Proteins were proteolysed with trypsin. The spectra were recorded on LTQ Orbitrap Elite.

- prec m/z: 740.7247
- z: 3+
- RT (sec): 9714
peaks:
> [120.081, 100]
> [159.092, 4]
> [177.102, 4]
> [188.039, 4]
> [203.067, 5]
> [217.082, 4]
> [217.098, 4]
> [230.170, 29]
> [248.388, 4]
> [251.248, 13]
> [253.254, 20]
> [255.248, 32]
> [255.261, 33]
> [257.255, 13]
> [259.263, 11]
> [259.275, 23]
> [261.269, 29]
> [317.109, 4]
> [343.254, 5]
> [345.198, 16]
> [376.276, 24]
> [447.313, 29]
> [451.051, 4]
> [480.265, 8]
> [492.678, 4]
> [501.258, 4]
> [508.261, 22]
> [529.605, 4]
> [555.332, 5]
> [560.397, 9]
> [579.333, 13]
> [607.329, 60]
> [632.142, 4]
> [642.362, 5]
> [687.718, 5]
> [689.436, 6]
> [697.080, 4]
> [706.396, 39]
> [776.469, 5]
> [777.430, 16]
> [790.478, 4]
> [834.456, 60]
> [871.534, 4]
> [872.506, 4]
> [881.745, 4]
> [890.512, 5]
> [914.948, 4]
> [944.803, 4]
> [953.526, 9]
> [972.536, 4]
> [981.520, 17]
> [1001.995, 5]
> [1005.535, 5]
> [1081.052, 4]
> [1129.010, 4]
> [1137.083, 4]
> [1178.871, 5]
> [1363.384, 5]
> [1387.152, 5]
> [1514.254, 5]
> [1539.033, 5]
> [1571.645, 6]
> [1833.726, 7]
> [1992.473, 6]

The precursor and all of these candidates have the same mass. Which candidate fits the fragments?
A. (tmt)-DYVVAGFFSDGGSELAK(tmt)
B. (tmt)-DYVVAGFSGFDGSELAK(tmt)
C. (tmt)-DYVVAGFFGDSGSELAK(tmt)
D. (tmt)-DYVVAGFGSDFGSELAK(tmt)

Chosen: A ((tmt)-DYVVAGFFSDGGSELAK(tmt)).

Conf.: 99%
Interpreted peaks:
* 376.276 = y1
* 447.313 = y2
* 560.397 = y3
* 689.436 = y4
* 776.469 = y5
* 890.512 = y7
* 1005.535 = y8
* 345.198 = b1
* 508.261 = b2
* 607.329 = b3
* 706.396 = b4
* 777.430 = b5
* 834.456 = b6
* 981.520 = b7
* 872.506 = y7-H2O
* 480.265 = a2
* 579.333 = a3
* 953.526 = a7
* 203.067 = internal SD
* 217.082 = internal SE
* 317.109 = internal SDGG
* 120.081 = imm(F)
* 230.170 = whole tag